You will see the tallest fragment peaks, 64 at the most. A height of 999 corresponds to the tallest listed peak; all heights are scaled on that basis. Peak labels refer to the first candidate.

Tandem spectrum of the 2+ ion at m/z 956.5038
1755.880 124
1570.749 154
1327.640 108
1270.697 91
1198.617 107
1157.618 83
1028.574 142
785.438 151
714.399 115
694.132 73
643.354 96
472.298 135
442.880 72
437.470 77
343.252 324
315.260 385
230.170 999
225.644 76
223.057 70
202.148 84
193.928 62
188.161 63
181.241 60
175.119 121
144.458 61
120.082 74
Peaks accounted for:
mz,ion
175.119,y1 +R
1198.617,y10
343.252,b1 +(+229.16)-I
472.298,b2 +E
643.354,b4 +NG
714.399,b5 +A
785.438,b6 +A
315.260,a1
120.082,F immonium
230.170,intact tag
Peptide call: (+229.16)-IENGAAIEEIYTFGR
Assignment confidence: good
Alternatives: none close
PTMs: a TMT 6/10/11-plex tag on the N-terminus
Formula: C83[13C]4H135N20[15N]O27
Calculated monoisotopic mass: 1910.9941 Da
Precursor mass error: -0.5 ppm
Matched intensity: 64%

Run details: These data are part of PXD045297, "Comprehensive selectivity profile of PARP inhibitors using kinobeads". Derived from Homo sapiens. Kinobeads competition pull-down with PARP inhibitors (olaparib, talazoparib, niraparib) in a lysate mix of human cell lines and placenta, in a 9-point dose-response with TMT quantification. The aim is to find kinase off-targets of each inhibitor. Cleaved with trypsin.